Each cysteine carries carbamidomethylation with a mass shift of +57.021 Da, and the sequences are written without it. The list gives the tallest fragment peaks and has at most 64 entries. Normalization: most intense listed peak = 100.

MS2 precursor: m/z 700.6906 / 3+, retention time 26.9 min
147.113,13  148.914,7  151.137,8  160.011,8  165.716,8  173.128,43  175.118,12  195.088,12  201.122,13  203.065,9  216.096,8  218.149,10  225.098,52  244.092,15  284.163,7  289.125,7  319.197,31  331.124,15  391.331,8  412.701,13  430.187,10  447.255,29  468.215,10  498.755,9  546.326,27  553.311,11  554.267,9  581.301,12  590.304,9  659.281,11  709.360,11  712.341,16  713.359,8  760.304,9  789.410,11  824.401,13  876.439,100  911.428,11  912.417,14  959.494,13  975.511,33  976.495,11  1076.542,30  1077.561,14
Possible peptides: {"SHKDIQDSLTVSNEVQTAK": "confident, 99%"}
Calculated monoisotopic mass: 2099.0495 Da; Precursor mass error: +0.2 ppm; Protein match: F-actin-capping protein subunit alpha-2 (CAPZA2, P47755); Residues the ladder does not order: S1-H2, K3-D4
Peaks accounted for: 147.113 -> y1+ | 201.122 -> y2-NH3+ | 203.065 -> int(DS) | 216.096 -> int(QD-CO) | 218.149 -> y2+ | 225.098 -> b2+ | 244.092 -> int(QD) | 319.197 -> y3+ | 331.124 -> int(QDS) | 412.701 -> b7++ | 447.255 -> y4+ | 468.215 -> b4+ | 546.326 -> y5+ | 553.311 -> a5+ | 554.267 -> b10-H2O++ | 581.301 -> b5+ | 709.360 -> b6+ | 713.359 -> b13++ | 789.410 -> y7+ | 824.401 -> b7+ | 876.439 -> y8+ | 911.428 -> b8+ | 975.511 -> y9+ | 1076.542 -> y10+

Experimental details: The sample was prepared from Homo sapiens. Frag. method: HCD.